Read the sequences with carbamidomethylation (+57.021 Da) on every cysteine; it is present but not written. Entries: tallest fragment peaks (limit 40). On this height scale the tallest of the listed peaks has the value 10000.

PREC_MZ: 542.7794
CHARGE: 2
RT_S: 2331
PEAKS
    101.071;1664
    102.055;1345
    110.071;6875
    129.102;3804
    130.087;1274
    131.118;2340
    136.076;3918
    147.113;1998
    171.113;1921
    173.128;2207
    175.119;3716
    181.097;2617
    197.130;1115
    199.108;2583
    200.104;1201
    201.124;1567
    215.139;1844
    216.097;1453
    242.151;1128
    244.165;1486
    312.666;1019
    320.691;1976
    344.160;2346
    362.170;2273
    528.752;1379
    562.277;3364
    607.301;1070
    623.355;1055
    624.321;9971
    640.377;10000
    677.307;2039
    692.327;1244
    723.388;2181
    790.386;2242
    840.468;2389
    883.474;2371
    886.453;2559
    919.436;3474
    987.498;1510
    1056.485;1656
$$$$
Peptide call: PTYVPHSAGR, 0.99
Calculated monoisotopic mass: 1083.5461 Da | Mass error: -1.7 ppm | Intensity explained: 45% | Neutral mass: 1083.544 Da | Peptide ends: one end was not made by the enzyme
Ion assignments:
| m/z | ion |
|---|---|
| 624.321 | y6 |
| 110.071 | immonium H |
| 136.076 | immonium Y |
| 175.119 | y1 |
| 181.097 | b2-18 |
| 199.108 | b2 |
| 886.453 | y8 |
| 344.160 | b3-18 |
| 362.170 | b3 |
| 723.388 | y7 |
| 171.113 | a2 |
| 987.498 | y9 |
| 216.097 | int SAG |
| 197.130 | int VP |
| 312.666 | y6^2+ |

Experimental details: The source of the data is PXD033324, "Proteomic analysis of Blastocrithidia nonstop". The sample: organism: Blastocrithidia nonstop; strain: p57; material: cells; extract: tryptic peptides (FASP). Peptides were produced with trypsin as the protease. Spectra were recorded on LTQ Orbitrap Elite using HCD fragmentation.